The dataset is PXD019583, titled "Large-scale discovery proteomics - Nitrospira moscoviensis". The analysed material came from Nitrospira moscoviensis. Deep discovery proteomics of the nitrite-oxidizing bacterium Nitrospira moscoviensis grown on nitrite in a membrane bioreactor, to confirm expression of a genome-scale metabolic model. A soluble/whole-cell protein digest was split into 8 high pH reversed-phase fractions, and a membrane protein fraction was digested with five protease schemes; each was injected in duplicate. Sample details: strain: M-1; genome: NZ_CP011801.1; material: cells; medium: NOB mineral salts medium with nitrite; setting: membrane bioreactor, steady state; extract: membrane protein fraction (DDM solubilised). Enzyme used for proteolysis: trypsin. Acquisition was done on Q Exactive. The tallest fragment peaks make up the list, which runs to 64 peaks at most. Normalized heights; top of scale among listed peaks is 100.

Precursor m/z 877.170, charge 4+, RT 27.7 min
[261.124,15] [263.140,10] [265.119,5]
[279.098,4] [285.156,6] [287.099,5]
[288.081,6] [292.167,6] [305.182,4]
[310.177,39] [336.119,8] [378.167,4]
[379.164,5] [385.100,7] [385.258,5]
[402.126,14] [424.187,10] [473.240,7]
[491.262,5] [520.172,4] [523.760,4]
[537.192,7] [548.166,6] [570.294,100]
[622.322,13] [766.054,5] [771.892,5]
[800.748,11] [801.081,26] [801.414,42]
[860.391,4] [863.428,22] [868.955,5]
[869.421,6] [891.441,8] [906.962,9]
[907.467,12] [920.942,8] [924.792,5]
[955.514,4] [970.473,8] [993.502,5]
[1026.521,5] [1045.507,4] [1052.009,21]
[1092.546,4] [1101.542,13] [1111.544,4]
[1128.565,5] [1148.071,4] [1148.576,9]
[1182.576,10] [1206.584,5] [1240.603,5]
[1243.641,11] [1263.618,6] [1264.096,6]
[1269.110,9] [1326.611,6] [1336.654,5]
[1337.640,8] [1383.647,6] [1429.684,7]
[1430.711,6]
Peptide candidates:
1. GINDGDYVYVDGNPVDRPYRGWKPSDPYYK [fairly confident]
Formula: C160H225N41O49 | Theoretical neutral mass: 3504.6375 Da | Explained intensity: 40% | Cleavages seen: 8 of 29 | Neutral mass: 3504.651 Da
Assignments: 310.177 (y2), 473.240 (y3), 570.294 (y4), 1240.603 (y10), 906.962 (y14++), 1148.071 (y19++), 1336.654 (y22++), 891.441 (y22+++), 285.156 (b3), 292.167 (y2-H2O), 378.167 (y6-NH3++), 287.099 (internal NDG), 288.081 (internal DGD), 336.119 (internal GDY), 402.126 (internal NDGD), 424.187 (internal PYY), 907.467 (y14++ iso1), 1148.576 (y19++ iso1)